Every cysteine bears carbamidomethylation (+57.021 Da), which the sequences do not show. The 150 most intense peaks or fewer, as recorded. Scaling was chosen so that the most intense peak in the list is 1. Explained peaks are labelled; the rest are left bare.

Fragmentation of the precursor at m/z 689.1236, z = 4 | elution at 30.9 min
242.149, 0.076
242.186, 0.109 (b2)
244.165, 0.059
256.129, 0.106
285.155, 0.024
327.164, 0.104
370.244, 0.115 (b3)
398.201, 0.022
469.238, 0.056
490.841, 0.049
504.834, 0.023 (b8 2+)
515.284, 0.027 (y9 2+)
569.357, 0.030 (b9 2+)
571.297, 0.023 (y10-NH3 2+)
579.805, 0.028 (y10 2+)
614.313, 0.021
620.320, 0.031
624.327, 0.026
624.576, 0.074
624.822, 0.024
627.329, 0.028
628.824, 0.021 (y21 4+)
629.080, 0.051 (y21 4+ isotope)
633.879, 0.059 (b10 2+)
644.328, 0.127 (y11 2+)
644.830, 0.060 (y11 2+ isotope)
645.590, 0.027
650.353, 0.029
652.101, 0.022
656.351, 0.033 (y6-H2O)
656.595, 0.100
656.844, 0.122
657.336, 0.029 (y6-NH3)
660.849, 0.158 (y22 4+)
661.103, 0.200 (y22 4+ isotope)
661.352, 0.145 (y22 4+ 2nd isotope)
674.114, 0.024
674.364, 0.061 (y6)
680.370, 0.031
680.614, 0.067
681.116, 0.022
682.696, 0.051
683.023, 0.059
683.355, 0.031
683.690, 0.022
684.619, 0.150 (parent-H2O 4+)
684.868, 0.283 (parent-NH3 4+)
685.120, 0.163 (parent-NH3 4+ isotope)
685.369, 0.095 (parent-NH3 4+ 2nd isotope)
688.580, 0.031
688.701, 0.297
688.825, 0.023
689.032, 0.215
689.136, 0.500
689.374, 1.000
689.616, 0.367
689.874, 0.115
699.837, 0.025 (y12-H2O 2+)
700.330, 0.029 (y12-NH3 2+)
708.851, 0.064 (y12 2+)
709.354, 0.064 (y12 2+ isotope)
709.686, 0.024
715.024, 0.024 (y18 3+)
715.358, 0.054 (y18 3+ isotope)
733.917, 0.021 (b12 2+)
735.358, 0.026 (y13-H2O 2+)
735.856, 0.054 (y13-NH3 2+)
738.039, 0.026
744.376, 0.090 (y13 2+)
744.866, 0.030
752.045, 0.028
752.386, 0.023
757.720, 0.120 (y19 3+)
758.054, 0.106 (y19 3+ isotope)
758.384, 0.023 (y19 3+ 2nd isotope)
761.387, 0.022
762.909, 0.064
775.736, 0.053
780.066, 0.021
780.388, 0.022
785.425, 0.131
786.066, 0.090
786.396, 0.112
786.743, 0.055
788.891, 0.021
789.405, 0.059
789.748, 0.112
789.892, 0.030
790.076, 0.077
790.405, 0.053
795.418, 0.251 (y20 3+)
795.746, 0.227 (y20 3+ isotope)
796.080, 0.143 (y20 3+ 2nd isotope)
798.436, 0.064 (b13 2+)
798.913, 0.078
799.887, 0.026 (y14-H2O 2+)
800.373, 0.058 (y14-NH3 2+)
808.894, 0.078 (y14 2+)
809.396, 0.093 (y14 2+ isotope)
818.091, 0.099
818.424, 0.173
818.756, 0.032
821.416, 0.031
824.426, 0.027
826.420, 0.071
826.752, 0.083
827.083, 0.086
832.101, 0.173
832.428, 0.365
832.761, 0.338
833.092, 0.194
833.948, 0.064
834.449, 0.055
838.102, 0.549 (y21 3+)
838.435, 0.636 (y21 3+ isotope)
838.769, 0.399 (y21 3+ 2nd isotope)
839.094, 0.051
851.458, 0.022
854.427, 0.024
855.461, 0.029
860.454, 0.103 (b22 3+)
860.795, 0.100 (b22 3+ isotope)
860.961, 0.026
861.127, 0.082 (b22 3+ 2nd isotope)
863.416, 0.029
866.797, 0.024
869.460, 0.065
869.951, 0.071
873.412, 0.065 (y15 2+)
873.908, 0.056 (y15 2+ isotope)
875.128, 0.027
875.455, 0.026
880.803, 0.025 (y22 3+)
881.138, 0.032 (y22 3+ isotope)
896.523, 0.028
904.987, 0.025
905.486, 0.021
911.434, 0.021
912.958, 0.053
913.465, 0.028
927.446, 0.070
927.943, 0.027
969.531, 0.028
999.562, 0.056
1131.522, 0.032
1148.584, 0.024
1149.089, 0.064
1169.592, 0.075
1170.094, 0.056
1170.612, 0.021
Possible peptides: {"LKQLKRQLEEAEEEAQRANASRR": "very high, 99%"}
PTMs: none; Calculated mass: 2752.4692 Da; Error: -1.4 ppm; Backbone bonds with an ion: 14 of 22; Organism: Homo sapiens; Order taken from the database: R6-L8, A15-R17, A18-R22

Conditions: The analysed material came from Homo sapiens. Sample details: clinical group: rheumatoid arthritis; material: CD14+ monocytes; method: LC-MS/MS Q Exactive. Protease used: trypsin. MS2 fragmentation method: HCD.